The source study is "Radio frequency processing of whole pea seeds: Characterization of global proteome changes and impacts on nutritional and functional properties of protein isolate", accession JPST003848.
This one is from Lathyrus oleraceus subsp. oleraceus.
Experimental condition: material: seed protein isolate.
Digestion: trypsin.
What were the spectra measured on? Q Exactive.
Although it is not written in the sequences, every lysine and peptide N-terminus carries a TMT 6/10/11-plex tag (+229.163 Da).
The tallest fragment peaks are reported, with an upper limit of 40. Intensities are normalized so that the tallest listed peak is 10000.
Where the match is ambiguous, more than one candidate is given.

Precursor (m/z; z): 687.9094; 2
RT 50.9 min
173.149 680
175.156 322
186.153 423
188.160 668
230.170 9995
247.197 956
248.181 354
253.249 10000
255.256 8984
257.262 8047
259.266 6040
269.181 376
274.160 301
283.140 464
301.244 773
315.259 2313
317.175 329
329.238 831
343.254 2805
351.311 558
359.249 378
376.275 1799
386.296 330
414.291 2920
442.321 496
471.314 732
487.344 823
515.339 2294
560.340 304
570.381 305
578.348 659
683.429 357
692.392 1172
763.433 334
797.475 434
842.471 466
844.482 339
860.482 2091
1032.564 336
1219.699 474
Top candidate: IATPANW(ox)K, 90%
Precursor error: -2.2 ppm; Backbone bonds with an ion: 7 of 7; Organism: Pisum sativum; Observed mass: 1373.804 Da; Order taken from the database: none
Marked peaks:
173.149 680 ?
175.156 322 ?
186.153 423 ?
188.160 668 ?
230.170 9995 intact tag
247.197 956 ?
248.181 354 ?
253.249 10000 ?
255.256 8984 ?
257.262 8047 ?
259.266 6040 ?
269.181 376 ?
274.160 301 ?
283.140 464 internal PAN
301.244 773 ?
315.259 2313 a1
317.175 329 ?
329.238 831 ?
343.254 2805 b1
351.311 558 ?
359.249 378 y1-NH3
376.275 1799 y1
386.296 330 a2
414.291 2920 b2
442.321 496 ?
471.314 732 ?
487.344 823 a3
515.339 2294 b3
560.340 304 y2-H2O
570.381 305 ?
578.348 659 y2
683.429 357 b5
692.392 1172 y3
763.433 334 y4
797.475 434 b6
842.471 466 ?
844.482 339 ?
860.482 2091 y5
1032.564 336 y7
1219.699 474 ?